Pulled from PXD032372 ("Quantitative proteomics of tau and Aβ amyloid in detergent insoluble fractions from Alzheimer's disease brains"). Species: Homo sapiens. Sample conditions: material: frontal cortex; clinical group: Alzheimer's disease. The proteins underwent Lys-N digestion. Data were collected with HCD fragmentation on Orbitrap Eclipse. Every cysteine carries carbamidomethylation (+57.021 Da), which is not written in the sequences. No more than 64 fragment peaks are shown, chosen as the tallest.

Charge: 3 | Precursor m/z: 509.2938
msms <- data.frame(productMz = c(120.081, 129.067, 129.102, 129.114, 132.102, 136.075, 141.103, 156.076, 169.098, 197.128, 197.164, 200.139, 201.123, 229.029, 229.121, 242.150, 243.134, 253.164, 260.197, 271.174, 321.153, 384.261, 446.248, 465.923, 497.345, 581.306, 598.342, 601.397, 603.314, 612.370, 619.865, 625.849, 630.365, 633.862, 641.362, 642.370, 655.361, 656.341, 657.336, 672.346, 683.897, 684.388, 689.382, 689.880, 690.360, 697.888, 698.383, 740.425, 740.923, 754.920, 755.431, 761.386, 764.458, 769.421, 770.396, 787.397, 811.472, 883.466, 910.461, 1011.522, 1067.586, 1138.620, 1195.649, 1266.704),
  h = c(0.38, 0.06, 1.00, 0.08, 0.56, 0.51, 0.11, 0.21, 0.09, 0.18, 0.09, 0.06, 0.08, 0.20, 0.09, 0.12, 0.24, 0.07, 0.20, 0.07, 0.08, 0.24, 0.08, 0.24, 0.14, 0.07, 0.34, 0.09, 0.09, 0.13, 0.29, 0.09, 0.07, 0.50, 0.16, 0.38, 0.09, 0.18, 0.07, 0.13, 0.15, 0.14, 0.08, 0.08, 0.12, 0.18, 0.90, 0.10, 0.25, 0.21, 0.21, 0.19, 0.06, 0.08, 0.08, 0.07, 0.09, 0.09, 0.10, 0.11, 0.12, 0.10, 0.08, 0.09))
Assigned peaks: Imm-R 129.114, y_1 132.102, b_2 200.139, y_2-H2O 242.150, y_2-NH3 243.134, b_3-H2O 253.164, b_3 271.174, b_4 384.261, b_5 497.345, b_11++ 598.342, b_6 612.370, b_12++ 633.862, y_6-H2O 655.361, y_6-NH3 656.341, b_13-NH3++ 689.382, b_13-NH3++ 13C 689.880, b_13++ 697.888, b_7 740.425, y_7-NH3 769.421, y_9-H2O 1011.522, b_12 1266.704
Leading candidate: KAALLDQIREGAQL (confidence 99%)
Modifications: none; Monoisotopic mass: 1524.8624 Da; Error: -1.8 ppm; Bond coverage: 9 of 13; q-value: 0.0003; Protein match: Actin nucleation-promoting factor WASL (WASL, O00401); Organism: Homo sapiens